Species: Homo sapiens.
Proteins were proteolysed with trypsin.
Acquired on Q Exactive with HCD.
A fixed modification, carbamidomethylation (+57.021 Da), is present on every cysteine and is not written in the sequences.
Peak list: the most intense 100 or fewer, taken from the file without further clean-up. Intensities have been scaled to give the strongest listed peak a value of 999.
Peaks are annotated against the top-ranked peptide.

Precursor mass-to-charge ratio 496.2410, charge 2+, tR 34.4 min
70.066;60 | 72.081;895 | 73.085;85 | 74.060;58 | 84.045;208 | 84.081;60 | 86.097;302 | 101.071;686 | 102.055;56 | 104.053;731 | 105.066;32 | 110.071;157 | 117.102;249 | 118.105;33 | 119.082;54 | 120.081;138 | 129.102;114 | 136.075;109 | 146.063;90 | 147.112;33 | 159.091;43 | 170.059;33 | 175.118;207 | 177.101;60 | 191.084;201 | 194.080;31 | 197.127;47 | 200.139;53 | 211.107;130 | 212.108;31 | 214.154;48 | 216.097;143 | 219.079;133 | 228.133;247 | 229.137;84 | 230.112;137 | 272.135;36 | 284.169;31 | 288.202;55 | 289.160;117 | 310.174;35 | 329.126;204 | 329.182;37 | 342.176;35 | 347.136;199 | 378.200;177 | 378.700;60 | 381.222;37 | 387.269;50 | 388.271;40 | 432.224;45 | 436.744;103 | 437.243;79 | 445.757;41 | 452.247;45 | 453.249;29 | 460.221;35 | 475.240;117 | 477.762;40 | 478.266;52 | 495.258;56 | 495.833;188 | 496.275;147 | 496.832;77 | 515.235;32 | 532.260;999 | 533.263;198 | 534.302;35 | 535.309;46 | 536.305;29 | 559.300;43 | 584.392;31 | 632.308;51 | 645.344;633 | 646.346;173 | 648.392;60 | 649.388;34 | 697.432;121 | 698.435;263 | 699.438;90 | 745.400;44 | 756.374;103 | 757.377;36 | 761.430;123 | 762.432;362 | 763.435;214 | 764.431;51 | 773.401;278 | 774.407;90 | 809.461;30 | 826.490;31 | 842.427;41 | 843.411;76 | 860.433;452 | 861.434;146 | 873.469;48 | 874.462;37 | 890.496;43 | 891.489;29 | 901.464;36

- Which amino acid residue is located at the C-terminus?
  Residue: arginine (R).

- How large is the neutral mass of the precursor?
  It is 990.467 Da, since (m/z − 1.00728) × 2 gives that value.

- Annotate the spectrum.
  y1 at 175.12, y2 at 289.16, y3 at 475.24, y4 at 532.26, y5 at 645.34, y6 at 773.40, y7 at 860.43, b2 at 219.08, b3 at 347.14, b4 at 460.22, y2-NH3 at 272.14, y4-NH3 at 515.24, y6-NH3 at 756.37, y7-H2O at 842.43, y7-NH3 at 843.41, b3-H2O at 329.13, a2 at 191.08, a4 at 432.22, internal-SQ at 216.10, internal-SQI at 329.18, Q-NH3 immonium at 84.05, L/I immonium at 86.10, Q immonium at 101.07, M immonium at 104.05, W immonium at 159.09, y4 13C at 533.26, y5 13C at 646.35, y6-NH3 13C at 757.38, y6 13C at 774.41, y7 13C at 861.43

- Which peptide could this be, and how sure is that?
  * MSQIGWNR (99%)